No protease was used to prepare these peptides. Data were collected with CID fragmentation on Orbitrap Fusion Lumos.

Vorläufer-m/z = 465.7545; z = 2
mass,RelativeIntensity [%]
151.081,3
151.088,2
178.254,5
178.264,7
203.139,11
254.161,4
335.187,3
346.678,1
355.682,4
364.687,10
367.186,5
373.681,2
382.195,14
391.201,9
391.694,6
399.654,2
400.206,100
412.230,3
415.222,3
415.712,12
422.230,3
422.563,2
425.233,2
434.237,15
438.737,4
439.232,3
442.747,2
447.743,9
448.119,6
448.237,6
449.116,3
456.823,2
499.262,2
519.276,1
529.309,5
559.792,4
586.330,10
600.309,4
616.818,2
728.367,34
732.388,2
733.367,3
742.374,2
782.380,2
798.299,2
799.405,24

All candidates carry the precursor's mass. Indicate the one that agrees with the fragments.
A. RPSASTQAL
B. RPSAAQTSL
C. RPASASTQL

Answer: A

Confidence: high
Peaks accounted for:
- y2, 203.14
- y5, 519.28
- b2, 254.16
- b4, 412.23
- b5, 499.26
- b6, 600.31
- b7, 728.37
- b7^2, 364.69
- b8, 799.41
- b8^2, 400.21
- y4-NH3, 415.22
- b7-H2O^2, 355.68
- b8-NH3, 782.38
- b8-H2O^2, 391.20
- b8-NH3^2, 391.69